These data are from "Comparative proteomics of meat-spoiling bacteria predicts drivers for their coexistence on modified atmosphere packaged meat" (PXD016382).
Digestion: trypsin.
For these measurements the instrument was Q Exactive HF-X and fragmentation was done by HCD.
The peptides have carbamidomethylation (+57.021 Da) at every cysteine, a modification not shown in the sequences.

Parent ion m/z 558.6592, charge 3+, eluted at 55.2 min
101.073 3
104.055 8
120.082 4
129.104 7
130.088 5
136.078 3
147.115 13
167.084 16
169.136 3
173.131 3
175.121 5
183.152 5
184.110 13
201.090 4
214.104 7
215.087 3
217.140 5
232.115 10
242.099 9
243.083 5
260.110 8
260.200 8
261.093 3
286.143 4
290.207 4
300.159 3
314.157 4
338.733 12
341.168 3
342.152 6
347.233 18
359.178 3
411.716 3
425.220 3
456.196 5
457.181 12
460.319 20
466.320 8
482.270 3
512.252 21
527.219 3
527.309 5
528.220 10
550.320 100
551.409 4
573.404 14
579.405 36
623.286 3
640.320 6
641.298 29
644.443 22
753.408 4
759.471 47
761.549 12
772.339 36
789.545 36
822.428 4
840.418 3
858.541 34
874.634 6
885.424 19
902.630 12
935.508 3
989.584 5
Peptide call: RPVILPIIMESSYR (high)
Elemental formula: C76H128N20O20S
Monoisotopic mass: 1672.9334 Da
Intensity explained: 35%
Bonds covered: 9 of 13
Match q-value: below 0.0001
Neutral mass: 1672.956 Da
Explained peaks: 104.055 -> immonium M; 136.078 -> immonium Y; 175.121 -> y1; 290.207 -> b5²⁺; 338.733 -> b6²⁺; 425.220 -> y3; 466.320 -> b4; 512.252 -> y4; 551.409 -> a5; 579.405 -> b5; 623.286 -> y5-H2O; 641.298 -> y5; 761.549 -> a7; 772.339 -> y6; 789.545 -> b7; 874.634 -> a8; 885.424 -> y7; 902.630 -> b8
Probable co-eluting peptide: QMVDAILSLK (2+, m/z 559.33): 147.115 -> y1; 260.110 -> b2; 260.200 -> y2; 347.233 -> y3; 359.178 -> b3; 460.319 -> y4; 573.404 -> y5; 644.443 -> y6; 759.471 -> y7; 858.541 -> y8; 989.584 -> y9